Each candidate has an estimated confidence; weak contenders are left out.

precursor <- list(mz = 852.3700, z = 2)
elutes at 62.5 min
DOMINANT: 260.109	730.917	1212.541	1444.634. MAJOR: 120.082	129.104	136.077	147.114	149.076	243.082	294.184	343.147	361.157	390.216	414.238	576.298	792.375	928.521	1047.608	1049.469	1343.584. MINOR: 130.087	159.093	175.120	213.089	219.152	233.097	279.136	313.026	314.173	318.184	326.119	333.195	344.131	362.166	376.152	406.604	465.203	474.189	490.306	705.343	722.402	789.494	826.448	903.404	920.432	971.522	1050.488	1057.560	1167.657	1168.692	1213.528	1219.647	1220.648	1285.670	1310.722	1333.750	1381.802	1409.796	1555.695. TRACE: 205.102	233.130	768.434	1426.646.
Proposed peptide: MQTMYEQSEWGWK
Reliability: near certain
Modifications: none; Chemical formula: C76H106N18O23S2; Protein: N-alpha-acetyltransferase 40 (NAA40, Q86UY6); Protein positions: 81-93; Taxon: Homo sapiens; Measured neutral mass: 1702.725 Da; Stretches of unproven order: M1-Q2
Matched peaks: y1 147.11 | y2 333.20 | y3 390.22 | y4 576.30 | y5 705.34 | y6 792.38 | y7 920.43 | y8 1049.47 | y9 1212.54 | y10 1343.58 | y11 1444.63 | b2 260.11 | b3 361.16 | y1-H2O 129.10 | y1-NH3 130.09 | y7-NH3 903.40 | b2-NH3 243.08 | b3-H2O 343.15 | b3-NH3 344.13 | b4-H2O 474.19 | int. TM-CO 205.10 | int. TM 233.10 | Y immonium 136.08 | W immonium 159.09

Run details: This one is from Homo sapiens. Frag. method: HCD.